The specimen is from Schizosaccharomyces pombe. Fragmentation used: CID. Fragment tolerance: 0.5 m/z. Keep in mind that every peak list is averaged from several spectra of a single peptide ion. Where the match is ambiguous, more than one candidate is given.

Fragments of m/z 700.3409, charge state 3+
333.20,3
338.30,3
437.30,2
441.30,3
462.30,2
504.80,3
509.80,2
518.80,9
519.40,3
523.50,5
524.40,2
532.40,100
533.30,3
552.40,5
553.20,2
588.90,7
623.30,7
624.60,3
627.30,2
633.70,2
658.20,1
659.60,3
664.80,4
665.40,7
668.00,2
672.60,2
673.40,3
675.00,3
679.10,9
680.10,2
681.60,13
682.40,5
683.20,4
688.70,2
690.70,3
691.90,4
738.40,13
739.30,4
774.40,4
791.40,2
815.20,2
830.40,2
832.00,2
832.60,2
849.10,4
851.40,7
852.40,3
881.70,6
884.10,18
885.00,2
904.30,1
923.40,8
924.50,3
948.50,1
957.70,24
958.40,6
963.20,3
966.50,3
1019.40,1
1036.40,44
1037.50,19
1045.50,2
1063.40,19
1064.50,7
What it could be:
1. NAFADKFEIPDLDADVYR (prob. 0.99)
Mods: none
Molecular formula: C95H139N23O31
Calculated mass: 2098.0007 Da
Protein match: Intermembrane lipid transfer protein vps1302 (vps1302, O42926)
Peak annotations:
338.30: y2+
552.40: y4+
623.30: y5+
738.40: y6+
851.40: y7+
966.50: y8+
1063.40: y9+
532.40: y9++
588.90: y10++
884.10: y15++
957.70: y16++
333.20: b3+
923.40: b8+
1036.40: b9+
518.80: b9++
681.60: b12++
774.40: b14++
739.30: y6+ 13C
852.40: y7+ 13C
924.50: b8+ 13C
1037.50: b9+ 13C
1064.50: y9+ 13C